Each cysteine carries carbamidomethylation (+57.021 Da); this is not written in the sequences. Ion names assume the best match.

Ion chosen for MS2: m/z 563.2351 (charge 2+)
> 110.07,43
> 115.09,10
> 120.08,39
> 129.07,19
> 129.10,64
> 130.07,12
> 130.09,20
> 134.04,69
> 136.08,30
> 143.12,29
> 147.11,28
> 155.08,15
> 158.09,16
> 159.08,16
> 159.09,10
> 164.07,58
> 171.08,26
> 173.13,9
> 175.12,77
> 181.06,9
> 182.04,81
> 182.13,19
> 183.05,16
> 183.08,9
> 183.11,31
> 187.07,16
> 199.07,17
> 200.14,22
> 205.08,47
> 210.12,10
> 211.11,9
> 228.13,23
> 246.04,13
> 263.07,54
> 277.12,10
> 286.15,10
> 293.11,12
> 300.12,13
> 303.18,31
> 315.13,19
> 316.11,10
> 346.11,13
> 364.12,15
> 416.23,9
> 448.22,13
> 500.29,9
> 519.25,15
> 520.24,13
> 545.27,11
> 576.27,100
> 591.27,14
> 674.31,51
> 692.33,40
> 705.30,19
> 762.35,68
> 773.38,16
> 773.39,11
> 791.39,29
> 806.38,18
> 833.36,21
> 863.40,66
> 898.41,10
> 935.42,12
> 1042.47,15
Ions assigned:
- 158.09: y1-NH3
- 159.09: immonium W
- 175.12: y1
- 199.07: b2-CH4SO
- 263.07: b2
- 286.15: y3-NH3
- 300.12: b3-CH4SO
- 303.18: y3
- 346.11: b3-H2O
- 364.12: b3
- 519.25: y5
- 576.27: y6
- 762.35: y7
- 863.40: y8
Proposed peptides:
* DM(ox)TWGSEGAR [almost certain, 99%]
Molecular formula: C45H68N14O18S
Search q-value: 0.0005
Precursor neutral mass: 1124.456 Da

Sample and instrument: Species listed for the study: Spodoptera frugiperda and Trichoplusia ni. The sample: strain: Sf21; material: cells; extract: tryptic peptides, high pH reversed-phase prefractionated; method: MaxQuant Andromeda peak list, HCD FTMS. The proteins had been digested by trypsin. These are deconvoluted peaks, so an ion of higher charge, the precursor included, can appear at its 1+ m/z.